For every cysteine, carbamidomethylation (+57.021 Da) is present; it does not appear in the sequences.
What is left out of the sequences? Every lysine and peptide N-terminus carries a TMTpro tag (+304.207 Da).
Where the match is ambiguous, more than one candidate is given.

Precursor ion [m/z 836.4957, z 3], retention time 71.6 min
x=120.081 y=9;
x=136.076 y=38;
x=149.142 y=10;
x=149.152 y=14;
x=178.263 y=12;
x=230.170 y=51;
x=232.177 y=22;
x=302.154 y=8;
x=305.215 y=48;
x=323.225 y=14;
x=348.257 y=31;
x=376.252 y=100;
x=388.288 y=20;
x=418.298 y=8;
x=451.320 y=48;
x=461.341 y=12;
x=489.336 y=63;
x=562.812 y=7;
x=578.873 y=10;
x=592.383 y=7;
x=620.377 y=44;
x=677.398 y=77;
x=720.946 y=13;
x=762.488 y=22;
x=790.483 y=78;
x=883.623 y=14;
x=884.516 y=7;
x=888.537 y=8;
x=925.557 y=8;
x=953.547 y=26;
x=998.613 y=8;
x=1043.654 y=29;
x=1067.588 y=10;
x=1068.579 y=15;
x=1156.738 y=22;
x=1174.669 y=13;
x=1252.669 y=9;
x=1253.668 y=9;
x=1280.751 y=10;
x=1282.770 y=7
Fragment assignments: y1 +K (451.320); y2 +K (883.623); y3 +C (1043.654); y4 +L (1156.738); y4++ (578.873); y7++ +GQV (720.946); b1 +A (376.252); b2 +L (489.336); b3 +M (620.377); b4 +G (677.398); b5 +L (790.483); b6 +Y (953.547); b7 +N (1067.588); b9 +GQ (1252.669); a1 (348.257); a2 (461.341); a3 (592.383); a5 (762.488); a6 (925.557); int LMG (302.154); imm. Y (136.076); cleaved tag (305.215); b9 isotope (1253.668)
Peptide: ALMGLYNGQVLCKK
Chance of being right: 0.99
Runners-up: none close
Theoretical neutral mass: 2506.4585 Da
Precursor error: +2.7 ppm
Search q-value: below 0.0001
Taxon: Mus musculus
Stretches of unproven order: G8-Q9

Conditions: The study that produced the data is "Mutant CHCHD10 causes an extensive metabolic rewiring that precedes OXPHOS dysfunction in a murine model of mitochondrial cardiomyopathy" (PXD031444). Sample species: Mus musculus. Sample details: material: heart. Proteins were digested with trypsin. Tandem mass spectra were obtained on Orbitrap Fusion Lumos by means of HCD fragmentation.